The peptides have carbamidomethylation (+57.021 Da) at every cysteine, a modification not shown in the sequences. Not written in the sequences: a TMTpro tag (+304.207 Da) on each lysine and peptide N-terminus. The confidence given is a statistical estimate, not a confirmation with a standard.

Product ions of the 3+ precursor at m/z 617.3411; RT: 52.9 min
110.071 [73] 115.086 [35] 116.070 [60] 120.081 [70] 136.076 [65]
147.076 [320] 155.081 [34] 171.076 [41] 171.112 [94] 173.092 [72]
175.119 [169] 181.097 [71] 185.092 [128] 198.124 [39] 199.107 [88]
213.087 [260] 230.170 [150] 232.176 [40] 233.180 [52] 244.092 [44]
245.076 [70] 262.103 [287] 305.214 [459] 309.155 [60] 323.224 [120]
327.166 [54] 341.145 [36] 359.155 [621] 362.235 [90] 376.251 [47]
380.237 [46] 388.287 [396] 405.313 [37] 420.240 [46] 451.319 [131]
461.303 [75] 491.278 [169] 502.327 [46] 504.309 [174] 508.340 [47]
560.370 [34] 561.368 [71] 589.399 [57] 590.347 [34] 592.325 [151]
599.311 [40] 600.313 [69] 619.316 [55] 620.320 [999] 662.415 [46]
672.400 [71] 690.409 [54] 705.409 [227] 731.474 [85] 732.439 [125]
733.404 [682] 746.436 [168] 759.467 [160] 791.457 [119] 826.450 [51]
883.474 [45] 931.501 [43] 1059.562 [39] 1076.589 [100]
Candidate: GEEIPTQKPDQ
Conf.: 99%
Modifications: only the fixed ones
Elemental formula: C68[13C]14H134N16[15N]4O27
Calculated mass: 1849.0078 Da
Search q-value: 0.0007
From protein: cGMP-inhibited 3',5'-cyclic phosphodiesterase 3A (PDE3A, Q14432)
Residues: 1131-1141
Observed mass: 1849.001 Da
Residues the ladder does not order: P5-T6
Annotation: 620.320 = b3, 733.404 = b4, 359.155 = y3, 305.214 = whole tag, 147.076 = y1, 262.103 = y2, 213.087 = internal PD, 705.409 = a4, 491.278 = b2, 746.436 = b8²⁺, 759.467 = internal PTQK, 592.325 = a3, 185.092 = internal PD-CO, 791.457 = y4, 171.112 = internal PT-CO, 362.235 = b1, 199.107 = internal PT, 561.368 = internal QK, 181.097 = internal PT-H2O, 245.076 = y2-NH3, 309.155 = internal PTQ-H2O, 327.166 = internal PTQ, 662.415 = internal TQK, 244.092 = y2-H2O, 931.501 = b6, 1059.562 = b7, 341.145 = y3-H2O

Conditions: Sample from Homo sapiens. Enzyme used for proteolysis: trypsin. Spectra were recorded on Orbitrap Exploris 480 using HCD fragmentation.